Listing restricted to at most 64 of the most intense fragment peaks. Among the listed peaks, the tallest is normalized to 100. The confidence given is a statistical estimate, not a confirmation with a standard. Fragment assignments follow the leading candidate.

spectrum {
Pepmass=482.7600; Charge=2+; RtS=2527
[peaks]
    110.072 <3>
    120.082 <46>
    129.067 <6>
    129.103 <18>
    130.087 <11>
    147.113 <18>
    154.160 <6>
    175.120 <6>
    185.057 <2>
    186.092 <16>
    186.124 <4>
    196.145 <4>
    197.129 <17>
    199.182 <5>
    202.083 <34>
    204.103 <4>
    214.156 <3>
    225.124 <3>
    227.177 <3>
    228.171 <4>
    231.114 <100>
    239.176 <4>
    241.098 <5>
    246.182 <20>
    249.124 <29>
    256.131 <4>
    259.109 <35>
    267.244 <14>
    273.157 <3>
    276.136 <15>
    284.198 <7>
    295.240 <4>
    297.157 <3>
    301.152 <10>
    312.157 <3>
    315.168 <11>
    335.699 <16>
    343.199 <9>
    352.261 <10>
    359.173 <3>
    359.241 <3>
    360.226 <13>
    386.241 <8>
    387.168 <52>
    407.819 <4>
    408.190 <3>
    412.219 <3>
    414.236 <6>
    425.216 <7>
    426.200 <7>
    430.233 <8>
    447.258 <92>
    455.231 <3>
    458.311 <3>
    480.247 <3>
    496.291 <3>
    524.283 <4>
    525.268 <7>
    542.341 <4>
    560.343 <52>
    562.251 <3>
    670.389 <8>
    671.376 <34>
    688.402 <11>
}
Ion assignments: y1+ = 147.113 | y2+ = 246.182 | y3+ = 360.226 | y4+ = 447.258 | y5+ = 560.343 | y6+ = 688.402 | y1-H2O+ = 129.103 | y1-NH3+ = 130.087 | y2-H2O+ = 228.171 | y3-NH3+ = 343.199 | y4-NH3+ = 430.233 | y6-H2O+ = 670.389 | y6-NH3+ = 671.376 | y6-H2O++ = 335.699 | b2-H2O+ = 259.109 | b3-H2O+ = 387.168 | a2+ = 249.124 | SN internal = 202.083 | FQ internal = 276.136 | ISN-H2O internal = 297.157 | SNV internal = 301.152 | ISN internal = 315.168 | ISNV internal = 414.236 | Imm-F = 120.082
Peptide: EFQISNVK
How sure: high, 99%
Could also be: n/a
Mods: none; Chemical formula: C43H69N11O14; Matched intensity: 65%; Protein's organism: Homo sapiens; Neutral mass: 963.505 Da; Order taken from the database: E1-F2

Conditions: The biological material was derived from Homo sapiens. Fragmentation = HCD.